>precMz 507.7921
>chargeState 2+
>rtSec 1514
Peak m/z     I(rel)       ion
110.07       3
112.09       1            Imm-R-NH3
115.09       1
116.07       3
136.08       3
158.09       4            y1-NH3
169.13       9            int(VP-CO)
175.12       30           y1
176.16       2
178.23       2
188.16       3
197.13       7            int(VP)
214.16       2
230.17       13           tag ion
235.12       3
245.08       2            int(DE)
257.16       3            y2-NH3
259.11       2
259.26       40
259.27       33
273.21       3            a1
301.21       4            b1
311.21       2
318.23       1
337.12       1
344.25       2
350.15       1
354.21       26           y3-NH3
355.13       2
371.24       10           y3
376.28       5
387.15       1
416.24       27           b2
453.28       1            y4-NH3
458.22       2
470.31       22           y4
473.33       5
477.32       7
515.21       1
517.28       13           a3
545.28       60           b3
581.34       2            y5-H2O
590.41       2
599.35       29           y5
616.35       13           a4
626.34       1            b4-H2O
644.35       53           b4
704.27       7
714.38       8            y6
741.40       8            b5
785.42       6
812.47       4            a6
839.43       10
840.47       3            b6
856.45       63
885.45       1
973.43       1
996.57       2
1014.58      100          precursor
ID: (tmt)-ADEVPVR (0.99)
Molecular formula: C41[13C]4H76N11[15N]O14 | Precursor mass error: -1.2 ppm | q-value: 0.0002 | Protein's organism: Bacillus subtilis

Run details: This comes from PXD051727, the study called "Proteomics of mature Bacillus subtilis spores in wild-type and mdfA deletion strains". Sample source (organism): Bacillus subtilis PY79. Conditions of this sample: strain: PY79; material: mature spores; extract: high pH reversed-phase peptide fraction; fraction: 1. Peptides were produced with trypsin as the protease. What were the spectra measured on? Orbitrap Fusion.